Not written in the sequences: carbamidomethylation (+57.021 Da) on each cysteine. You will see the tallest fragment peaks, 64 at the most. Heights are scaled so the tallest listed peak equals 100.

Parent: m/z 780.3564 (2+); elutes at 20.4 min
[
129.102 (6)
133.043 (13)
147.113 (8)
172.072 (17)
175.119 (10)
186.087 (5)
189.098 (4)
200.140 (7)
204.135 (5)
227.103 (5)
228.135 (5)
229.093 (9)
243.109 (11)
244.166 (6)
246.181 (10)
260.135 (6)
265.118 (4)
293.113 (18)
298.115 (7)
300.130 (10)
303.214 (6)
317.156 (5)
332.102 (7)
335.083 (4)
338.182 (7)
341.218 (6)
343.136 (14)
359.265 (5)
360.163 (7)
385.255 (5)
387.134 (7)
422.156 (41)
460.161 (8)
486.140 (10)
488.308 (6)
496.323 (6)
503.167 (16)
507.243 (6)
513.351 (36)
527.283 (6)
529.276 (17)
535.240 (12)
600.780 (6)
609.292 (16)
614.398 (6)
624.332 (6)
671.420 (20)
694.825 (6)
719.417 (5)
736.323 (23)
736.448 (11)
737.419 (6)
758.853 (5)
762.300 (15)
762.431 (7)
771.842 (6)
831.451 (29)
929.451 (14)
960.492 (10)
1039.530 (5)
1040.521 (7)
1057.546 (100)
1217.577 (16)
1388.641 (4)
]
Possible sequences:
* [Carbamyl]-GAGNCPECGTPLRK	very high, 99%
Mods: carbamylation on the N-terminus
Monoisotopic mass: 1558.6980 Da
Error: +0.1 ppm
Matched intensity: 58%
Backbone bonds with an ion: 11 of 13
From protein: CDK-activating kinase assembly factor MAT1 (MNAT1, P51948)
Residues: 42-55
Species: Homo sapiens
Precursor neutral mass: 1558.698 Da
Residues whose order the peaks leave open: G1-A2, P11-L12
Matched peaks: y1-H2O (129.102), immonium C(cam) (133.043), y1 (147.113), b2 (172.072), int(PE) (227.103), b3 (229.093), int(AGN) (243.109), y2 (303.214), int(GNC) (332.102), b4 (343.136), int(CPE) (387.134), b5-NH3 (486.140), y4-NH3 (496.323), b5 (503.167), y4 (513.351), y9++ (529.276), y10-NH3++ (600.780), y10++ (609.292), y5 (614.398), y6 (671.420), y12++ (694.825), p-NH3++ (771.842), y7 (831.451), y8 (960.492), y9-H2O (1039.530), y9-NH3 (1040.521), y9 (1057.546), y10 (1217.577), y12 (1388.641)

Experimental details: The sample originates from Homo sapiens. Sample details: clinical group: histologically normal; time: adult; material: CD4+ T cells; extract: basic reversed-phase peptide fractionation; method: basic reversed-phase fractionation, LTQ Orbitrap Elite; fraction: 10. The digest was prepared with trypsin. MS2 fragmentation method: HCD.